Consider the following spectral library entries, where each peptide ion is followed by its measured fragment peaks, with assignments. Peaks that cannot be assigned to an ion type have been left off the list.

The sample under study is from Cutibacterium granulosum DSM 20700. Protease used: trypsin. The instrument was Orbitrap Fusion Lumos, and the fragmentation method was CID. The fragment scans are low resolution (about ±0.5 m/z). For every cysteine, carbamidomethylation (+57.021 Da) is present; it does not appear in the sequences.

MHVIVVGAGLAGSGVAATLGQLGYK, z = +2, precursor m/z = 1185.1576
481.21 (int. 1843) b4
580.34 (int. 3086) b5
665.38 (int. 2773) y6
679.49 (int. 3469) b6
680.50 (int. 1289) b6 13C
708.49 (int. 1619) a7
778.44 (int. 2556) y7
807.56 (int. 4338) b8
864.53 (int. 5493) b9
879.67 (int. 2656) y8
932.63 (int. 1250) y9-18
950.59 (int. 2240) y9
977.64 (int. 6499) b10
1021.65 (int. 2915) y10
1022.47 (int. 1943) y10 13C
1048.66 (int. 6685) b11
1049.64 (int. 1348) b11 13C
1177.71 (int. 3428) y12
1264.88 (int. 1121) y13
1322.03 (int. 9004) y14
1374.84 (int. 1096) y15-18
1392.72 (int. 5337) y15
1393.54 (int. 1470) y15 13C
1419.88 (int. 2042) b16
1420.83 (int. 1527) b16 13C
1490.96 (int. 3096) b17
1491.91 (int. 1438) b17 13C
1505.97 (int. 2632) y16
1562.99 (int. 5039) y17
1564.05 (int. 4419) y17 13C
1687.04 (int. 2312) b19-18
1691.06 (int. 10000) y19
1692.05 (int. 3018) y19 13C
1762.10 (int. 1523) b20
1790.08 (int. 2786) y20
1889.21 (int. 1427) y21
Chance of being right: 99%

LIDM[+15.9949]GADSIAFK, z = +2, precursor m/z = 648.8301
199.17 (int. 2707) a2
227.15 (int. 3177) b2
294.06 (int. 2803) y2
342.27 (int. 2140) b3
365.18 (int. 4039) y3
461.20 (int. 5448) a4 or y4-17
478.25 (int. 2003) y4
518.27 (int. 2456) a5
535.91 (int. 7256) y10(2+)
617.47 (int. 2302) b6
751.37 (int. 3070) y7
752.26 (int. 1559) y7 13C
808.46 (int. 2867) y8
819.49 (int. 1470) b8
1003.57 (int. 1487) b10
1070.56 (int. 10000) y10
1071.54 (int. 8232) y10 13C
Chance of being right: 99%

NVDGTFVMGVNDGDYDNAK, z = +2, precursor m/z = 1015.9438
332.27 (int. 2113) y3
470.15 (int. 1006) b5-17
610.38 (int. 2761) y5
616.39 (int. 990) b6-18
617.28 (int. 1907) b6-17
634.36 (int. 2057) b6
715.35 (int. 2296) b7-18
716.32 (int. 4355) b7-17
717.39 (int. 1304) b7-17 13C
733.39 (int. 4230) b7
734.40 (int. 1830) b7 13C
782.36 (int. 2862) y7
846.38 (int. 3242) b8-18
847.45 (int. 4824) b8-17
848.44 (int. 1659) b8-17 13C
864.43 (int. 4635) b8
865.25 (int. 1437) b8 13C
897.45 (int. 3083) y8
898.57 (int. 1909) y8 13C
904.44 (int. 1363) b9-17
994.42 (int. 3330) y9-17
1007.20 (int. 1557) precursor-18(2+)
1110.67 (int. 1449) y10
1167.54 (int. 10000) y11
1249.59 (int. 2247) b12
1250.60 (int. 1368) b12 13C
1298.66 (int. 8855) y12
1397.70 (int. 4302) y13
1421.54 (int. 1313) b14
1544.79 (int. 1802) y14
Chance of being right: 99%